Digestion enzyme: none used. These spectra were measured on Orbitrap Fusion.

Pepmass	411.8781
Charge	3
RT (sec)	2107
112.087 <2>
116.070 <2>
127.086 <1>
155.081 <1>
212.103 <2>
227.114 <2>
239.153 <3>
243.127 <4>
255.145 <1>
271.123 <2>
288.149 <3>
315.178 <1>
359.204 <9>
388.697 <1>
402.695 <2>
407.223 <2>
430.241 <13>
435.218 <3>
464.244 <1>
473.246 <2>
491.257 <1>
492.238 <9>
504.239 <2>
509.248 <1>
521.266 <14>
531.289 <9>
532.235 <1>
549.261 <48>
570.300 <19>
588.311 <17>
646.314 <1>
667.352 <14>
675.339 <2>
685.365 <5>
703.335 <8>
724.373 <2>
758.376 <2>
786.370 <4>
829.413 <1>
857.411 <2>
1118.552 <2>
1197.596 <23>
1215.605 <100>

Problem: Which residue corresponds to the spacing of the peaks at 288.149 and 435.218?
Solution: The gap comes to 147.069. The residue that fits is phenylalanine (F), residue mass 147.068.

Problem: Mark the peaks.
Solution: 112.09 = imm(R-17); 116.07 = y1; 127.09 = int GP-28; 155.08 = int GP; 212.10 = int GGP; 255.15 = y2-17; 271.12 = b2-17; 288.15 = b2; 315.18 = int ASR; 359.20 = y3; 402.70 = b8^2+; 407.22 = a3; 430.24 = y4; 435.22 = b3; 464.24 = a4; 492.24 = b4; 521.27 = a5; 531.29 = y5; 532.24 = b5-17; 549.26 = b5; 570.30 = y6-18; 588.31 = y6; 646.31 = b6; 667.35 = y7-18; 675.34 = a7; 685.37 = y7; 703.34 = b7; 724.37 = y8-18; 786.37 = b8-18; 857.41 = b9-18; 1118.55 = b11

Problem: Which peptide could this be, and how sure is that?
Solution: RMFGGPGTASRP (99%)

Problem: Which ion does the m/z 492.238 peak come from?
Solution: Ion b4 is the peak at m/z 492.238: the first 4 residues (RMFG), charge 1+.

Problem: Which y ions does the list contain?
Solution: y1, y3, y4, y5, y6 and y7.

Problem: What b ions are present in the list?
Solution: b2, b3, b4, b5, b6, b7, b8 and b11.